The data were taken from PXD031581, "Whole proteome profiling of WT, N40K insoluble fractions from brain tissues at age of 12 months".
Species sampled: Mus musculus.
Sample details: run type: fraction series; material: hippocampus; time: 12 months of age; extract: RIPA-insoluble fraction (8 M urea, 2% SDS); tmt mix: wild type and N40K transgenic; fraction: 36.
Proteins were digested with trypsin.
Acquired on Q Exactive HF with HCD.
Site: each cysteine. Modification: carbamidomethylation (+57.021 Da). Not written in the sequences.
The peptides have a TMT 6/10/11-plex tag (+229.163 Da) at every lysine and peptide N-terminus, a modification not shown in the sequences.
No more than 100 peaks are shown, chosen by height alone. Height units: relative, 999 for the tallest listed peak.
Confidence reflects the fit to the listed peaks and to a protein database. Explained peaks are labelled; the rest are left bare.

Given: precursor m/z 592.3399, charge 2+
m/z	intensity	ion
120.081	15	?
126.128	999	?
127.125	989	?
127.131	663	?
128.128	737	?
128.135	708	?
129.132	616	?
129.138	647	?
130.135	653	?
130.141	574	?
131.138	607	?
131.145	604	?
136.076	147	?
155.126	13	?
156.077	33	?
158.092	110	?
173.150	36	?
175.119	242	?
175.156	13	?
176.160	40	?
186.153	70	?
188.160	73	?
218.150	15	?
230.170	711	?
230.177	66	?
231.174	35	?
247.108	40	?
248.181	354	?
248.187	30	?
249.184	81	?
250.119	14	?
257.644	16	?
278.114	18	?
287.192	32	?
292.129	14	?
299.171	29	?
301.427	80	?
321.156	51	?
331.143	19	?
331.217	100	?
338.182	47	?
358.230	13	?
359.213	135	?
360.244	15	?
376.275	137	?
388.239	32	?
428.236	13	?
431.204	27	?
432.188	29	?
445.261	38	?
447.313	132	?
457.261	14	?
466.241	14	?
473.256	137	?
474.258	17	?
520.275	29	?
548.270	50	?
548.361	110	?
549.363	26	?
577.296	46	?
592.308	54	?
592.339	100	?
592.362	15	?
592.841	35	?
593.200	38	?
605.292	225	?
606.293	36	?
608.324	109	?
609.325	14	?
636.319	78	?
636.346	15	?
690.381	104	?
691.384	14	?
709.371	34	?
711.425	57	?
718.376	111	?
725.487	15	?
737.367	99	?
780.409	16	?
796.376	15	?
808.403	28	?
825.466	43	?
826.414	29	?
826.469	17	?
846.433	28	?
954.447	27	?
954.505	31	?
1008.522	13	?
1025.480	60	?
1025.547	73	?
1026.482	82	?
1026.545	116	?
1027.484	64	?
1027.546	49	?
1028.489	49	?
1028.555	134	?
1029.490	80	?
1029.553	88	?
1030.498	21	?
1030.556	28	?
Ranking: unassigned
A peptide near this m/z would explain some peaks: GTCGIQYR (2+), giving y1 175.119, y2 338.182, b2 388.239, y3 466.241, b3 548.270, b4 605.292, y5 636.346, b5 718.376, y6 796.376, b6 846.433